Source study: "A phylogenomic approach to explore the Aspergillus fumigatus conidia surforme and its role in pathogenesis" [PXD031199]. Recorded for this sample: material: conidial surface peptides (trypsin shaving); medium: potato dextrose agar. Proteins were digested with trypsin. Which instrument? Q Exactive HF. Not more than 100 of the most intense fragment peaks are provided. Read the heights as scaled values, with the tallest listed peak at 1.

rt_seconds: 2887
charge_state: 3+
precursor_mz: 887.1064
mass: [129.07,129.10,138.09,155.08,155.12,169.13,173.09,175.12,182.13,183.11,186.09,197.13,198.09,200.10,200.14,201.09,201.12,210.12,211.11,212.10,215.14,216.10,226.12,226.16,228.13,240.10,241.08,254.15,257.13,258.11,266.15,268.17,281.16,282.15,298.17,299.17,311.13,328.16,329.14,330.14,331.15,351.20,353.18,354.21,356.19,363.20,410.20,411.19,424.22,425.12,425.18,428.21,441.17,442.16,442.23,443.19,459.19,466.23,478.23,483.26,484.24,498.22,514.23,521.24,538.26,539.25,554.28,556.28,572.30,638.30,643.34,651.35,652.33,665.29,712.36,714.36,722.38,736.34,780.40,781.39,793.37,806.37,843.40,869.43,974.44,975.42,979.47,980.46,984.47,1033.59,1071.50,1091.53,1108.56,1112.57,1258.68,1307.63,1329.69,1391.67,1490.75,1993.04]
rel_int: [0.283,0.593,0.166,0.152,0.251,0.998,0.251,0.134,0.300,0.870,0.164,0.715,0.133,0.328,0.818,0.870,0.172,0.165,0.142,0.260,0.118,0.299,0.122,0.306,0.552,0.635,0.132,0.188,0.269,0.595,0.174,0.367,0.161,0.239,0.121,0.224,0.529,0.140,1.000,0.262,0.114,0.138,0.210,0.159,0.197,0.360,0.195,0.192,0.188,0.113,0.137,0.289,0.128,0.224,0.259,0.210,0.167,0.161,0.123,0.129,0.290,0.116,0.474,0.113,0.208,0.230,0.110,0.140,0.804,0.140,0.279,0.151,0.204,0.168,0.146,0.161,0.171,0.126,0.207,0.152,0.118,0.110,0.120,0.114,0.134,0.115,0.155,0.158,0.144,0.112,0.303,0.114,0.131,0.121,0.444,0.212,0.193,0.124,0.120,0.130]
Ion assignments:
| m/z | ion |
|---|---|
| 572.30 | y5 |
| 643.34 | y6 |
| 780.40 | y7 |
| 1307.63 | y12 |
| 228.13 | b2 |
| 299.17 | b3 |
| 428.21 | b4 |
| 556.28 | b5 |
| 869.43 | b8 |
| 201.09 | y2-H2O |
| 329.14 | y3-H2O |
| 210.12 | b2-H2O |
| 211.11 | b2-NH3 |
| 281.16 | b3-H2O |
| 282.15 | b3-NH3 |
| 410.20 | b4-H2O |
| 411.19 | b4-NH3 |
| 538.26 | b5-H2O |
| 539.25 | b5-NH3 |
| 651.35 | b6-H2O |
| 652.33 | b6-NH3 |
| 722.38 | b7-H2O |
| 979.47 | b9-H2O |
| 200.14 | a2 |
| 328.16 | internal QQA |
| 354.21 | internal PKQ |
| 356.19 | internal QVQ |
| 442.23 | internal AEQL |
| 483.26 | internal PKQE |
Top hit: QVAEQLAEQVQQAQQAEHAPKQEA - 90%
Modifications: none
Elemental formula: C111H179N35O41
Precursor error: -0.9 ppm
Specificity: one end was not made by the enzyme
Stretches of unproven order: Q1-V2, L6-E8, Q9-Q12, A13-E17, P20-A24